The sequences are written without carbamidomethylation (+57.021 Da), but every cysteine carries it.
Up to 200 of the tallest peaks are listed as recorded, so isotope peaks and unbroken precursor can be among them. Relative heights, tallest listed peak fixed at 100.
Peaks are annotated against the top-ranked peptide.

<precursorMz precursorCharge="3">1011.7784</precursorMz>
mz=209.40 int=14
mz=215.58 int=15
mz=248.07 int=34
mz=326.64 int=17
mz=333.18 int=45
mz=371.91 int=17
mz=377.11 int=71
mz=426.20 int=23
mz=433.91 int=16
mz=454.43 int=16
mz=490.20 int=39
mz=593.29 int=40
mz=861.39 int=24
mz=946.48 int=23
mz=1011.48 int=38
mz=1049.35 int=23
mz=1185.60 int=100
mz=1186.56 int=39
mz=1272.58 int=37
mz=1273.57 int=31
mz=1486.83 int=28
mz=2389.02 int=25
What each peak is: 248.07 = b2; 333.18 = y3; 377.11 = b3; 426.20 = int PAEQ; 490.20 = b4; 593.29 = y11^2+; 861.39 = y8; 1185.60 = y11; 1272.58 = y24^2+
Best candidate: SCELPAEQSQCTGPESSPQVNDAEVGEK (60%)
Measured neutral mass: 3032.313 Da

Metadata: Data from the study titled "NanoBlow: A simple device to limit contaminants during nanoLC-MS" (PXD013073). The material is from Mus musculus. The sample: material: brain tryptic digest; dose: 100 ng peptide injected. The digesting enzyme was trypsin. Instrument: Q Exactive; fragmentation: HCD.